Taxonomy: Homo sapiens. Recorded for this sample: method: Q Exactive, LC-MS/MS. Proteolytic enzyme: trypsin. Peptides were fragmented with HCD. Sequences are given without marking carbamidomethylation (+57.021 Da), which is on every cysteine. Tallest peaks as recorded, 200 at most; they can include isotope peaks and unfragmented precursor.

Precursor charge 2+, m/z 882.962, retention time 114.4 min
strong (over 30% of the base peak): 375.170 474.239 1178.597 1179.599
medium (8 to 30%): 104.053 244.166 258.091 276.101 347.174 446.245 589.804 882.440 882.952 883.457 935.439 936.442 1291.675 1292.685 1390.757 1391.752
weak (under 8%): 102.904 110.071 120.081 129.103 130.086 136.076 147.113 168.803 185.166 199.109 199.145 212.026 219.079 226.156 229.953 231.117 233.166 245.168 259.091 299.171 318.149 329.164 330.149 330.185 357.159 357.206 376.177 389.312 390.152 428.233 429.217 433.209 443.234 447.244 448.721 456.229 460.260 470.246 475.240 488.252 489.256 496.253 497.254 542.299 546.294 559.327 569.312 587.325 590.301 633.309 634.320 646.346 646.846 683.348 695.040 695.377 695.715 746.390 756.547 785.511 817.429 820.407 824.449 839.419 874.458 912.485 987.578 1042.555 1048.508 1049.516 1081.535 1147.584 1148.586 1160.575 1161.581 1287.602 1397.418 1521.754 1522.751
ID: GSMVVIPTYALHHDPK
Certainty: firm
Competing matches: nothing close
Intensity explained: 76%
Backbone bonds with an ion: 11 of 15
Source protein: Cytochrome P450 3A5 (CYP3A5, P20815)
Measured neutral mass: 1763.909 Da
Labelled peaks: y10+ at 1178.597; y10+ isotope at 1179.599; b4+ at 375.170; b5+ at 474.239; y2+ at 244.166; b3+ at 276.101; y11+ at 1291.675; b3-H2O+ at 258.091; a5+ at 446.245; y11+ isotope at 1292.685; y12+ at 1390.757; a4+ at 347.174; imm(M) at 104.053; y12+ isotope at 1391.752; y10++ at 589.804; b5-H2O+ at 456.229; b14+ at 1521.754; b14+ isotope at 1522.751; b5+ isotope at 475.240; b6+ at 587.325; b4+ isotope at 376.177; y5+ at 633.309; y10++ isotope at 590.301; y1+ at 147.113; b6-H2O+ at 569.312; y1-H2O+ at 129.103; a6+ at 559.327; y4+ at 496.253; y10-H2O+ at 1160.575; int. HHD at 390.152; int. PTYALH at 683.348; b4-H2O+ at 357.159; y11++ isotope at 646.846; y11++ at 646.346; y9+ at 1081.535; y7+ at 817.429; int. MVV at 330.185; y6+ at 746.390; y2-H2O+ at 226.156; int. MV at 231.117; int. VV at 199.145; y1-NH3+ at 130.086; imm(H) at 110.071; a5+ isotope at 447.244; p-NH3++ at 874.458; y2+ isotope at 245.168; int. PTYA at 433.209; int. PTYAL at 546.294; int. PT at 199.109; y10-H2O+ isotope at 1161.581; int. SM at 219.079; y4+ isotope at 497.254; imm(Y) at 136.076; int. SMV at 318.149